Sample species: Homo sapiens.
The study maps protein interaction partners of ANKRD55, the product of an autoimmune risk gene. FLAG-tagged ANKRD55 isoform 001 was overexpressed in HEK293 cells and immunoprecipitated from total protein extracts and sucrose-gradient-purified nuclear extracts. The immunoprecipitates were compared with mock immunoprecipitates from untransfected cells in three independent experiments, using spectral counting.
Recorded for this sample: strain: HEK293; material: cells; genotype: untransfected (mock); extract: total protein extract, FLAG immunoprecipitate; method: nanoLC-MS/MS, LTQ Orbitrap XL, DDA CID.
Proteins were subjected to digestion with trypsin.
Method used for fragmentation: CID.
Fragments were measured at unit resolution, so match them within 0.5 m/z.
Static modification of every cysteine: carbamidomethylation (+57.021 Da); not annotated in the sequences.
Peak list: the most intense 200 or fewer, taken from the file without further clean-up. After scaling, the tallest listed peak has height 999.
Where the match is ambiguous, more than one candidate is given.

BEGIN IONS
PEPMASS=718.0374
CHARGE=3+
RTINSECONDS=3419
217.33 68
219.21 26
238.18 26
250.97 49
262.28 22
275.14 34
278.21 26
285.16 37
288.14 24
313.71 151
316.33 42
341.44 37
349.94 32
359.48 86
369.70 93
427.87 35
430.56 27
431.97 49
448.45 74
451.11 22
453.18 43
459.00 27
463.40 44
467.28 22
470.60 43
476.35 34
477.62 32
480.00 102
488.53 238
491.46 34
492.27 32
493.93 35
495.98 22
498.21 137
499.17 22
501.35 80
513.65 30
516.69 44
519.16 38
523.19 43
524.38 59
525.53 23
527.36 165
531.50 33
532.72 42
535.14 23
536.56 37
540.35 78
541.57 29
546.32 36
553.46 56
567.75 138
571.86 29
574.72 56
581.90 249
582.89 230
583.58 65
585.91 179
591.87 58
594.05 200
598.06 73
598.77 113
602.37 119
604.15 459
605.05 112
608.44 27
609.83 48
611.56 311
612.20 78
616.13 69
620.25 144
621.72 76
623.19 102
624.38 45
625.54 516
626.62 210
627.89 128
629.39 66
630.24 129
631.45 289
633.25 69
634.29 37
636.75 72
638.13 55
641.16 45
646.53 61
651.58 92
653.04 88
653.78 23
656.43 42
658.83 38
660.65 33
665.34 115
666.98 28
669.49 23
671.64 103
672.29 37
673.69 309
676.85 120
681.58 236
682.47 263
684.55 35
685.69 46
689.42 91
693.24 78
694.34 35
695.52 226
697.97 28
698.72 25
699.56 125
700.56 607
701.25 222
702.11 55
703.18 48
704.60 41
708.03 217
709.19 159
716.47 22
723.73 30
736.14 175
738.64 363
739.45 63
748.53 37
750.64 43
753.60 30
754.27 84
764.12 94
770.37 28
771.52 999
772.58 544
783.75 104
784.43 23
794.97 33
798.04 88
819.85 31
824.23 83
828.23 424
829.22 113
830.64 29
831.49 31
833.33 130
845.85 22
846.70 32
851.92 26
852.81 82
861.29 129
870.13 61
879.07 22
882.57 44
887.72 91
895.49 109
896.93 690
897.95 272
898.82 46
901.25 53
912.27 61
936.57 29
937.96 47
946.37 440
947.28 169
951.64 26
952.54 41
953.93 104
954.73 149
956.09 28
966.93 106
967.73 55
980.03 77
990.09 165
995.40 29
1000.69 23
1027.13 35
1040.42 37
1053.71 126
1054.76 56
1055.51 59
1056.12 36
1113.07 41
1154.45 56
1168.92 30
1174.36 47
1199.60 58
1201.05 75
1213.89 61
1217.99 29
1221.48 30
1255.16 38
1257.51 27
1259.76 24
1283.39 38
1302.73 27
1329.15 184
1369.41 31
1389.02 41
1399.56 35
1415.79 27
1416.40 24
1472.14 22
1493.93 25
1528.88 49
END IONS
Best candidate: TCVHIAAAAGFSDIIHELAR, probability 0.99
Modifications: only the fixed ones; Calculated monoisotopic mass: 2151.0895 Da; Precursor error: +0.4 ppm; Backbone bonds with an ion: 15 of 19; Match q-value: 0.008; Protein match: Ankyrin repeat domain-containing protein 55 (ANKRD55, Q3KP44); Residues whose order the peaks leave open: T1-C2, G10-F11, L18-R20
Peak assignments: 262.28 (b2), 359.48 (y3), 488.53 (y4), 498.21 (b4), 499.17 (b4 isotope), 594.05 (b12^2+), 611.56 (b5), 625.54 (y5), 626.62 (y5 isotope), 631.45 (y18^3+), 651.58 (b13^2+), 665.34 (y12^2+), 682.47 (b6), 700.56 (y13^2+), 708.03 (b14^2+), 736.14 (y14^2+), 738.64 (y6), 739.45 (y6 isotope), 753.60 (b7), 771.52 (y15^2+), 824.23 (b16-H2O^2+), 828.23 (y16^2+), 833.33 (b16^2+), 895.49 (b9), 896.93 (y17^2+), 946.37 (y18^2+), 966.93 (y8), 967.73 (y8 isotope), 1053.71 (y9), 1054.76 (y9 isotope)